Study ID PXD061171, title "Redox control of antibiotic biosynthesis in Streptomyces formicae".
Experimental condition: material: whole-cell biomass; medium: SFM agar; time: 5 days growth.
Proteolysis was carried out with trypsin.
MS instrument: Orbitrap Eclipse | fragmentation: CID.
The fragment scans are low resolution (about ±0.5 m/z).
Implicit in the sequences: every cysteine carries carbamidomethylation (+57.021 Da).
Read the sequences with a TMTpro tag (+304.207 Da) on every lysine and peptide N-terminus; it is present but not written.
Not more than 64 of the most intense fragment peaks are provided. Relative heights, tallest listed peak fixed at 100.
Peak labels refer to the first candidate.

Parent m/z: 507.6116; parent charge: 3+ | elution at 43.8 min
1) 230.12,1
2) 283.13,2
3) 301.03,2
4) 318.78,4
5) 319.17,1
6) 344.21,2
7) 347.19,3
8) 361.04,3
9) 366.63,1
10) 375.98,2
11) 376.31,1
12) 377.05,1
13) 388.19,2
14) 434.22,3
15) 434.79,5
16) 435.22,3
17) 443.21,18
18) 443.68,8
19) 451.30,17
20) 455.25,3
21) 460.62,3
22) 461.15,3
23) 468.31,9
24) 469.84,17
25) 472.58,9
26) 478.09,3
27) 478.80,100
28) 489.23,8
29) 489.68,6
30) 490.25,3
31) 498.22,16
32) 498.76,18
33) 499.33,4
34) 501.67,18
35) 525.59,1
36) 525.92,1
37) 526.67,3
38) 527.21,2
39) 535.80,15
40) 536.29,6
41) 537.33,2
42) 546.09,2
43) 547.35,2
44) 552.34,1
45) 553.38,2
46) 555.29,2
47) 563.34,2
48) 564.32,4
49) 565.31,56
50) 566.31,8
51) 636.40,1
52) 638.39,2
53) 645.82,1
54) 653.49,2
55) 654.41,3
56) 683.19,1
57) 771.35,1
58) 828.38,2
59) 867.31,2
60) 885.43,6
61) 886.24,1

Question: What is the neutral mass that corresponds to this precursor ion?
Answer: Computed: 1519.813 Da. Method: (m/z − 1.00728) × 3.

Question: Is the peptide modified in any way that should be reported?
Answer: The answer is no.

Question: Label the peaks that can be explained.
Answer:
* 318.78 = y4++
* 347.19 = y5++
* 443.21 = b6++
* 451.30 = y1
* 468.31 = b1
* 469.84 = b7-H2O++
* 478.80 = b7++
* 498.22 = b8-H2O++
* 501.67 = precursor-H2O+++
* 535.80 = b9++
* 555.29 = b2
* 565.31 = y3
* 566.31 = y3 isotope
* 638.39 = b3-H2O
* 885.43 = b6
* 886.24 = b6 isotope

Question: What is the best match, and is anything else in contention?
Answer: YSTDGGAGGK
Assignment confidence: 99%

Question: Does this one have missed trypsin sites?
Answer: Count: 0.

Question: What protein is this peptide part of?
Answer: Putative secreted protease (KY5_3060c, A0A291Q939), residues 580 to 589.